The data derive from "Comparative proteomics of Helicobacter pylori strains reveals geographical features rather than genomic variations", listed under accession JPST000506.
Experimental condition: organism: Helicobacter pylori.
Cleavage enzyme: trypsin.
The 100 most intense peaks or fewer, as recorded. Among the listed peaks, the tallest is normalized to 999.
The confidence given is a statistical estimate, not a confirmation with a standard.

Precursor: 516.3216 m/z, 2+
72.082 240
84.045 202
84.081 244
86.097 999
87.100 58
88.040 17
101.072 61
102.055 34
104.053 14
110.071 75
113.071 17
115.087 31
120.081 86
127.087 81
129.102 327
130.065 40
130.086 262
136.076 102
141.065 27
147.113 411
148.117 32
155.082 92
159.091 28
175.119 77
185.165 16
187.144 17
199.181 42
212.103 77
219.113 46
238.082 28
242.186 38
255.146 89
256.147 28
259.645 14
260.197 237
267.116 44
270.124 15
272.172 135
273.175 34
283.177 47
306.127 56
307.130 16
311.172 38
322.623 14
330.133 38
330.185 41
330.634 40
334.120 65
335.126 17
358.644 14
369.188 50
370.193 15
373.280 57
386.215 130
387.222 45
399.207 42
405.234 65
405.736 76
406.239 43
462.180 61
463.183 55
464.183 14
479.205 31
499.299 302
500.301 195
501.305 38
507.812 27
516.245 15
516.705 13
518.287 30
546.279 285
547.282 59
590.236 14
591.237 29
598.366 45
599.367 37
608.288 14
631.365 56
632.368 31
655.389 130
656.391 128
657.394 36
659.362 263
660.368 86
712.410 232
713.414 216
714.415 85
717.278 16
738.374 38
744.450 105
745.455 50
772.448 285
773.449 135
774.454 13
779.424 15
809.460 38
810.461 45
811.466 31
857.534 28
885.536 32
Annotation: {"84.081": "immonium K-NH3", "86.097": "immonium L/I", "87.100": "immonium L/I isotope", "120.081": "immonium F", "129.102": "y1-H2O", "130.086": "y1-NH3", "147.113": "y1", "148.117": "y1 isotope", "242.186": "y2-H2O", "260.197": "y2", "330.185": "b6^2", "373.280": "y3", "399.207": "b4", "507.812": "precursor-NH3^2", "518.287": "a5", "546.279": "b5", "547.282": "b5 isotope", "631.365": "a6", "632.368": "a6 isotope", "659.362": "b6", "660.368": "b6 isotope", "744.450": "a7", "745.455": "a7 isotope", "772.448": "b7", "773.449": "b7 isotope", "774.454": "b7 2nd isotope", "857.534": "a8", "885.536": "b8"}
First choice: RAGNFILIK
Match confidence: 98%
Mods: none
Precursor error: -0.1 ppm
Intensity explained: 50%
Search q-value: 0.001
Source protein: Arginine--tRNA ligase (argS, P56128)
Residues: 372-380
Organism: Helicobacter pylori
Precursor neutral mass: 1030.629 Da
Order not fixed by the main ion series: R1-N4
Probably co-isolated: M[Oxidation]WQQSGPGGVINPR (3+, m/z 514.92): y1 175.119, y2 272.172, b2 334.120, y3 386.215, b3 462.180, y4 499.299, b4 590.236, y5 598.366, y6 655.389, y7 712.410, y8 809.460